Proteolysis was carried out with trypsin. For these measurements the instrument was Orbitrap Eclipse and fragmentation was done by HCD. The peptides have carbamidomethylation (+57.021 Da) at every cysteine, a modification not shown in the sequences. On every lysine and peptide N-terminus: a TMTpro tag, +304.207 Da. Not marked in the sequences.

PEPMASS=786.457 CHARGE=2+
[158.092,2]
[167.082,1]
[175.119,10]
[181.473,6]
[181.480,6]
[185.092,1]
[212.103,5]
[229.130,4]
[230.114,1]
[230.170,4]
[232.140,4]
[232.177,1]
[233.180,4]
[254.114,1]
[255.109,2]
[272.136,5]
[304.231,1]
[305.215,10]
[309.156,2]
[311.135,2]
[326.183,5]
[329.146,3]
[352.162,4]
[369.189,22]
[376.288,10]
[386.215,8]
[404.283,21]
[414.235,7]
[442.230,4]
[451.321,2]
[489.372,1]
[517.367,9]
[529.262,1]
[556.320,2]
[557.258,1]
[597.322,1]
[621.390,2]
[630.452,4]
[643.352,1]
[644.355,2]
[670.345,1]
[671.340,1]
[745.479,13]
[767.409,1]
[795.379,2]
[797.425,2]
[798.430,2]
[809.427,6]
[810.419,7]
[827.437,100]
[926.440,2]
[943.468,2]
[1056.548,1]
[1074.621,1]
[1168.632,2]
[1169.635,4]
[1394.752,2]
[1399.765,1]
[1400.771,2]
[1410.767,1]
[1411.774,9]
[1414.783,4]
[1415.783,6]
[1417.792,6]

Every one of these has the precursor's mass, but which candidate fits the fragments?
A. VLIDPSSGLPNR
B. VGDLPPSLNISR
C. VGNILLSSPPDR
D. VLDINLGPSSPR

A, peptide VLIDPSSGLPNR. Per candidate, the matched b and y ions number 10 for A, 3 for B, 3 for C and 6 for D.

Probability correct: 99%
Matched peaks: 175.119 y1 | 386.215 y3 | 556.320 y5 | 643.352 y6 | 827.437 y8 | 1168.632 y11 | 404.283 b1 | 517.367 b2 | 630.452 b3 | 745.479 b4 | 158.092 y1-NH3 | 272.136 y2-NH3 | 369.189 y3-NH3 | 809.427 y8-H2O | 810.419 y8-NH3 | 376.288 a1 | 489.372 a2 | 167.082 internal PS-H2O | 185.092 internal PS | 212.103 internal PN | 329.146 internal PSSG | 442.230 internal PSSGL | 305.215 whole tag